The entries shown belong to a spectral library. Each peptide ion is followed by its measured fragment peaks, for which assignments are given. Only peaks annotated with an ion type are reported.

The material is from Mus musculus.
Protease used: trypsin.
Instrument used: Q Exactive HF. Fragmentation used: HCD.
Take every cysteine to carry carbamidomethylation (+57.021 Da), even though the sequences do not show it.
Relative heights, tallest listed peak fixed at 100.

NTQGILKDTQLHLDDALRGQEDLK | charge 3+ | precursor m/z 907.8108
188.103 26 a(2)
216.098 31 b(2)
217.082 16 int DT
242.185 18 y(2)-H2O
260.197 100 y(2)
326.146 24 b(3)-H2O
401.175 46 b(4)
486.264 24 b(9)++
514.263 21 b(5)
675.359 22 b(12)++
689.340 25 y(6)
836.115 17 y(22)+++
870.463 37 b(8)
901.813 22 prec-H2O+++
902.136 57 prec-NH3+++
926.480 25 y(16)++
983.996 26 y(17)++
984.494 36 y(17)++ 13C
1029.566 30 y(9)
1048.041 33 y(18)++
1104.583 53 y(19)++
1144.592 33 y(10)
1161.109 17 y(20)++
1189.646 43 y(21)++
1212.656 26 b(11)
1222.609 38 b(22)-H2O++
1231.614 65 b(22)++
1259.623 37 y(11)
1372.692 37 y(12)
1509.758 24 y(13)
Match confidence: 99%

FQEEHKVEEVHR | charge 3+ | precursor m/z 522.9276
110.072 16 imm. H
120.081 100 imm. F
175.119 18 y(1)
259.105 8 b(2)-NH3
266.161 7 int HK
276.134 16 b(2)
312.180 5 y(2)
396.151 7 int EEH
411.245 10 y(3)
448.750 4 y(7)++
517.279 18 y(8)++
540.286 12 y(4)
572.797 7 y(9)-H2O++
581.796 6 y(9)++
637.322 18 y(10)-H2O++
637.815 11 y(10)-NH3++
646.322 26 y(10)++
669.331 29 y(5)
701.344 10 y(11)-H2O++
701.839 25 y(11)-NH3++
710.352 8 y(11)++
768.398 35 y(6)
896.499 14 y(7)
Match confidence: 99%

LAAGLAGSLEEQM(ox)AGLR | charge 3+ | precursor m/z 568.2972
157.133 100 a(2)
175.119 51 y(1)
185.129 58 b(2)
288.202 15 y(2)
345.222 20 y(3)
416.257 33 y(4)
499.296 17 y(5)-CH4SO
563.296 23 y(5)
627.353 18 y(6)-CH4SO
691.357 24 y(6)
820.396 31 y(7)
949.439 22 y(8)
Match confidence: 99%

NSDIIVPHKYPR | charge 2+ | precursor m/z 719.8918
175.119 9 y(1)
202.082 25 b(2)
272.173 7 y(2)
317.109 34 b(3)
399.224 8 y(6)++
402.198 11 a(4)
430.193 35 b(4)
435.234 6 y(3)
543.278 14 b(5)
797.441 100 y(6)
896.511 30 y(7)
1009.594 29 y(8)
1237.706 8 y(10)
Match confidence: 99%